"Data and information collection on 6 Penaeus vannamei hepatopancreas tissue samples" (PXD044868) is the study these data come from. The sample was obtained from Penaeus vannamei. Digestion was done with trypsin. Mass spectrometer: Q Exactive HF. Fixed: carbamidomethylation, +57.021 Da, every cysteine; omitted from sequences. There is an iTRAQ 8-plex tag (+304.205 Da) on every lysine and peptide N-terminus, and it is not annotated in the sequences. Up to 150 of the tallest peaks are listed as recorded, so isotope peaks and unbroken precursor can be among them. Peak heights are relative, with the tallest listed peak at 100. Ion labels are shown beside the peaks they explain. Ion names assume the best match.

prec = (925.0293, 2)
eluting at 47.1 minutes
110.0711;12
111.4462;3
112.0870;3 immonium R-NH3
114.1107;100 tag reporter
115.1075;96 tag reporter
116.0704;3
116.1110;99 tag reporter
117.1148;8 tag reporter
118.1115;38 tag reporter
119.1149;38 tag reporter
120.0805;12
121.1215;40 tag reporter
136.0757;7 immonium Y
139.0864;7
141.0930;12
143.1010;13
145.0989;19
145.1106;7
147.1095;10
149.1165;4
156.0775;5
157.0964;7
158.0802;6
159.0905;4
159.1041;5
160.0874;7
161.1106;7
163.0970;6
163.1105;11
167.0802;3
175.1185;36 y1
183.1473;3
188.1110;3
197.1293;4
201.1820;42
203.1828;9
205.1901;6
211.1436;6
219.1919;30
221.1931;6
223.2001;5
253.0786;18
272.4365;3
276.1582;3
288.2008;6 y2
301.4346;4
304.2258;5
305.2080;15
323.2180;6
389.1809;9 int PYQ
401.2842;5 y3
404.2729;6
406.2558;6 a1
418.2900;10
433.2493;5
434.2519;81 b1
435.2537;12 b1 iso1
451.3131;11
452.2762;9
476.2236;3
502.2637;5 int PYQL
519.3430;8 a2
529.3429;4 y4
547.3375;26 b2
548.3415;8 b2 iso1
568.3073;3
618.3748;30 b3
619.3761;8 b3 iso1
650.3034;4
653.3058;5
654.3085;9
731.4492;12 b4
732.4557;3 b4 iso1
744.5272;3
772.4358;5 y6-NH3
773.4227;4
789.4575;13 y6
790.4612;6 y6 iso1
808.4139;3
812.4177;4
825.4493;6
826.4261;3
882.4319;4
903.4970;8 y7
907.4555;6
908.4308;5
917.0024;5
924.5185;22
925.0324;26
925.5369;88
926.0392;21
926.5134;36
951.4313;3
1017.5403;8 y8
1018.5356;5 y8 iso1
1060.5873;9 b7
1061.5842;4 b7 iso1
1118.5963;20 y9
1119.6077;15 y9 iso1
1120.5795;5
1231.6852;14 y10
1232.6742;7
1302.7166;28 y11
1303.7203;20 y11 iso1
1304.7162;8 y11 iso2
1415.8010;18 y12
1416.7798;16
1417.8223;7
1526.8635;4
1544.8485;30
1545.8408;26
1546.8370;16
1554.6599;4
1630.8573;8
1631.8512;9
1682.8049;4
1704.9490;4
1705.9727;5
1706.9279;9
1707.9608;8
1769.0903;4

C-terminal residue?
R = arginine.

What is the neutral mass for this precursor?
Take the m/z, subtract 1.00728, multiply what remains by 2, and you get 1848.044 Da.

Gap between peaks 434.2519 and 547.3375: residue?
They sit 113.0856 apart, and that matches leucine or isoleucine (L/I) (residue mass 113.0841).

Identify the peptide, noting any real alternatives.
EIAITNNPYQLIR
Match confidence: 99%
Not ruled out: none in contention

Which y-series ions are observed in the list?
y1, y2, y3, y4, y6, y7, y8, y9, y10, y11 and y12.

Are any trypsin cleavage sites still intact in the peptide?
Zero missed sites.

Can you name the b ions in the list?
b1, b2, b3, b4 and b7.

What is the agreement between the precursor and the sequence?
The error is +1.5 ppm relative to the theoretical m/z of 925.0279.